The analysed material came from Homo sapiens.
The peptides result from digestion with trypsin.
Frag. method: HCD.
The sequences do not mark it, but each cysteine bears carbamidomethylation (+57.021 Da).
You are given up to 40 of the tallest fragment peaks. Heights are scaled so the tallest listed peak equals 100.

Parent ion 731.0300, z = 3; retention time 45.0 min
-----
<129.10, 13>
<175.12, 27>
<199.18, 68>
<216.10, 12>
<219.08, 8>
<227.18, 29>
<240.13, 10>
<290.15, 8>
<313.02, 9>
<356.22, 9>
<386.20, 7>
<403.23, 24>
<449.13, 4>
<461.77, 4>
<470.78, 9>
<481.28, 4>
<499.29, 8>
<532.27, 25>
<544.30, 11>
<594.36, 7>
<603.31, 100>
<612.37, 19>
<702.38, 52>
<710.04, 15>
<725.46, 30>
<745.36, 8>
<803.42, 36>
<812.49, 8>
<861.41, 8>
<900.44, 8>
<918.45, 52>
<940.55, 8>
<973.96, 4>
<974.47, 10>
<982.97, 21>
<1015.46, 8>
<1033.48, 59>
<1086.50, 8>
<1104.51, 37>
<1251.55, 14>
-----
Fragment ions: 175.12 = y1, 199.18 = a2, 216.10 = internal SQ, 219.08 = internal M(+15.99)A, 227.18 = b2, 290.15 = y2, 356.22 = b3, 386.20 = y3-NH3, 403.23 = y3, 449.13 = internal M(+15.99)ADD, 461.77 = b8-H2O(2+), 470.78 = b8(2+), 499.29 = internal IEKQ, 532.27 = y4, 544.30 = b9(2+), 594.36 = b5-H2O, 603.31 = y5, 612.37 = b5, 702.38 = y6, 725.46 = b6, 745.36 = b13(2+), 803.42 = y7, 812.49 = b7, 900.44 = y8-H2O, 918.45 = y8, 940.55 = b8, 973.96 = y17-H2O(2+), 982.97 = y17(2+), 1015.46 = y9-H2O, 1033.48 = y9, 1086.50 = y10-H2O, 1104.51 = y10, 1251.55 = y11
Candidates:
1. LIEKQISQM(+15.99)ADDTVAELDR: good, 90%
Modifications: oxidation on M9 | Intensity explained: 91% | Protein match: Ribosome-recycling factor, mitochondrial (MRRF, Q96E11) | Observed mass: 2190.068 Da